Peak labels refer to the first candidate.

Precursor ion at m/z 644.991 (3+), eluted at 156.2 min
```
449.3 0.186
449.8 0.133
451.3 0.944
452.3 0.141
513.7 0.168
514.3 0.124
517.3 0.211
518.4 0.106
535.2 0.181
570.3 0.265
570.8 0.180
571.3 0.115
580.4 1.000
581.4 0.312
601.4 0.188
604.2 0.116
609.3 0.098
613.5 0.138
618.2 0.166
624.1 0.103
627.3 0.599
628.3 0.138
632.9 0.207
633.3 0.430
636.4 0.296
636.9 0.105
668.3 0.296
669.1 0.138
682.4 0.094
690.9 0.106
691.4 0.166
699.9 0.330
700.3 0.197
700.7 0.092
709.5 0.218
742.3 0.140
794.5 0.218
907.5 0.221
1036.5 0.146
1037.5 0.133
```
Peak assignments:
451.3	y1
580.4	y2
709.5	y3
449.3	y5 2+
513.7	y6 2+
570.3	y7 2+
699.9	y10 2+
535.2	b4
636.4	b5
794.5	b7
907.5	b8
1036.5	b9
668.3	b12-H2O 2+
452.3	y1 13C
581.4	y2 13C
Match: EEYITSALESTEEK[TMTpro] - 99%
Mods: a TMTpro tag on K14; Molecular formula: C77[13C]7H134N16[15N]2O33; Explained intensity: 54%; Backbone bonds with an ion: 8 of 13; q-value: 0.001; Protein: Kinesin-like protein KIF11 (KIF11, P52732); Location: 478-491; Residues whose order the peaks leave open: E1-I4, S6-A7, S10-T11

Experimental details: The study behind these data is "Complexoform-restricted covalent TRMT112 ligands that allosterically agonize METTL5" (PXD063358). Sample: Homo sapiens. Chemical proteomic (activity-based protein profiling) study of bicyclopyrrolidine acrylamide stereoprobes to find proteins they engage stereoselectively in human cancer cells, leading to a TRMT112 ligand that acts only in the METTL5 complex. These runs are fractions of one TMT multiplex from protein-directed ABPP in Ramos cells pretreated with non-alkyne competitors or DMSO and then with stereomatched alkyne probes. Sample conditions: strain: Ramos; material: cells; extract: streptavidin enrichment of probe-labelled proteins (protein-directed ABPP); method: TMT multiplex, MS3, Orbitrap; multiplexed conditions: DMSO or competitors FWG-1A, FWG-1B, FWG-2A, FWG-2B (50 µM, 3 h) followed by alkyne probes FWG-3A, FWG-3B, FWG-4A, FWG-4B (10 µM, 1 h); fraction: 02. Protease used: trypsin. For these spectra the fragmentation method was CID. The fragment scans are low resolution (about ±0.5 m/z).